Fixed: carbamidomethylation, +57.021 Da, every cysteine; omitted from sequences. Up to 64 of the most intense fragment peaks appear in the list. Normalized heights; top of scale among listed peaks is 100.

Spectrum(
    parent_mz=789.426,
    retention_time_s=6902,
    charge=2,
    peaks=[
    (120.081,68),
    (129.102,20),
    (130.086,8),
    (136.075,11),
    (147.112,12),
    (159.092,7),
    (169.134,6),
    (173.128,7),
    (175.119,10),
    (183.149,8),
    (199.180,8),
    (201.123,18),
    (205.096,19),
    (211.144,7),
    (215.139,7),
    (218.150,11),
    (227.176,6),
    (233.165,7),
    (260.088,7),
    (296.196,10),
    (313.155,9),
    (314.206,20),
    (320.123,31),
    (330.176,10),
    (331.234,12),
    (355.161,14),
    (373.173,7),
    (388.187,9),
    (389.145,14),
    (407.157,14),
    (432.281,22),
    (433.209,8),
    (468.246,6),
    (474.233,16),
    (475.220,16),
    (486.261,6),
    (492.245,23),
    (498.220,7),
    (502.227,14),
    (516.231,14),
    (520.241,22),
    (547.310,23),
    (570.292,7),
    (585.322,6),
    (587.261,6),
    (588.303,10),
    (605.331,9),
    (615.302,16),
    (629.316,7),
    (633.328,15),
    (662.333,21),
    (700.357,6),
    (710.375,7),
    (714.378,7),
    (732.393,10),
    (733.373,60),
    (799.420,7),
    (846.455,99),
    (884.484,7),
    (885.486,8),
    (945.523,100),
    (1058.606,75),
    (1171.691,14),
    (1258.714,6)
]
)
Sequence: FGDSLLVIADDTLAK
Confidence: very high
Modifications: none; Elemental formula: C71H116N16O24; Calculated monoisotopic mass: 1576.8348 Da; Matched intensity: 74%; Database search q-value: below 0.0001; From protein: Dihydroxyacetone/glyceraldehyde kinase (BATR1942_05715, A0ABM5LWF2); Position in protein: 269-283; Species: Bacillus atrophaeus; Stretches of unproven order: F1-G2
Assigned peaks:
ion	m/z
y1	147.112
y2	218.150
y3	331.234
y4	432.281
y5	547.310
y6	662.333
y7	733.373
y8	846.455
y9	945.523
y10	1058.606
y11	1171.691
y12	1258.714
b2	205.096
b3	320.123
b4	407.157
b5	520.241
b6	633.328
b7	732.393
y1-H2O	129.102
y1-NH3	130.086
y2-NH3	201.123
y3-NH3	314.206
b4-H2O	389.145
b5-H2O	502.227
b7-H2O	714.378
a5	492.245
a6	605.331
internal-LL-CO	199.180
internal-TL	215.139
internal-LL	227.176
internal-GDS	260.088
internal-GDSL	373.173
Imm-F	120.081

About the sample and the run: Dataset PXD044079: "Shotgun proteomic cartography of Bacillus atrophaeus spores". The sample comes from Bacillus atrophaeus ATCC 9372. Sample details: strain: ATCC 9372; material: spores; extract: SDS-PAGE single band, trypsin digest. The digesting enzyme was trypsin. Tandem mass spectra were obtained on Q Exactive HF.